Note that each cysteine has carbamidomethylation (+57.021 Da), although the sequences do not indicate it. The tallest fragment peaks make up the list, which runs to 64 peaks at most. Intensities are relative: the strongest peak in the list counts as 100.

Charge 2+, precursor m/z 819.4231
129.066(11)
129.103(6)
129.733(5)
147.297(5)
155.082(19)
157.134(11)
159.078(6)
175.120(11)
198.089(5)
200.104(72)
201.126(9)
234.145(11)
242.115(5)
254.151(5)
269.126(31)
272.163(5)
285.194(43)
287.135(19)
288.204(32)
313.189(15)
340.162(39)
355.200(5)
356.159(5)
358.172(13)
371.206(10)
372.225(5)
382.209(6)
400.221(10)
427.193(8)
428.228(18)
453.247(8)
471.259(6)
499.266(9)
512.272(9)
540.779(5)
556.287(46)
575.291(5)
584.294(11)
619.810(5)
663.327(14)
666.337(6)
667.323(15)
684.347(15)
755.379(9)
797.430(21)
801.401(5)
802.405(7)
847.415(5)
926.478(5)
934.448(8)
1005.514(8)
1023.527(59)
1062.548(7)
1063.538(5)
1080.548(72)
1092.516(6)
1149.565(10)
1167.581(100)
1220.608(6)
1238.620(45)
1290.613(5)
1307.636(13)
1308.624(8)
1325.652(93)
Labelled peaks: 1167.581 [y12]; 1325.652 [y14]; 200.104 [b3]; 1080.548 [y11]; 1023.527 [y10]; 556.287 [y6]; 1238.620 [y13]; 285.194 [a4]; 797.430 [y8]; 155.082 [int. GP]; 428.228 [y4]; 667.323 [y7-NH3]; 684.347 [y7]; 313.189 [b4]; 663.327 [y14^2+]; 1307.636 [y14-H2O]; 129.066 [b2]; 234.145 [y2]; 584.294 [y12^2+]; 400.221 [b5]; 1149.565 [y12-H2O]; 371.206 [y3]; 512.272 [y10^2+]; 499.266 [y5]; 201.126 [int. IS]; 1005.514 [y10-H2O]; 1308.624 [y14-NH3]; 453.247 [b6-H2O]; 1062.548 [y11-H2O]; 471.259 [b6]; 1220.608 [y13-H2O]; 129.103 [y1-H2O]; 159.078 [int. SA]; 382.209 [b5-H2O]; 666.337 [y7-H2O]; 272.163 [int. AIS]; 254.151 [int. AIS-H2O]; 372.225 [a5]; 540.779 [y11^2+]; 242.115 [int. SGP]; 575.291 [y12-H2O^2+]; 619.810 [y13^2+]; 926.478 [y9]
Proposed sequence: AGAISASGPELQGAGHSK [high, 99%]
Mods: none
Elemental formula: C68H112N22O25
Error: +9.0 ppm
Explained intensity: 78%
Cleavages seen: 15 of 17
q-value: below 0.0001
From protein: Neuroblast differentiation-associated protein AHNAK (AHNAK, Q09666)
Position in protein: 226-243
Organism: Homo sapiens
Measured neutral mass: 1636.832 Da
Residues the ladder does not order: A1-G2, S17-K18

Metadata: The sample originates from Homo sapiens. Sample details: material: integrin adhesion complexes from keratinocytes; time: 72 h culture; extract: DTBP-crosslinked integrin adhesion complex isolation, in-gel trypsin digestion. The proteins underwent trypsin digestion. Source instrument: Q Exactive HF.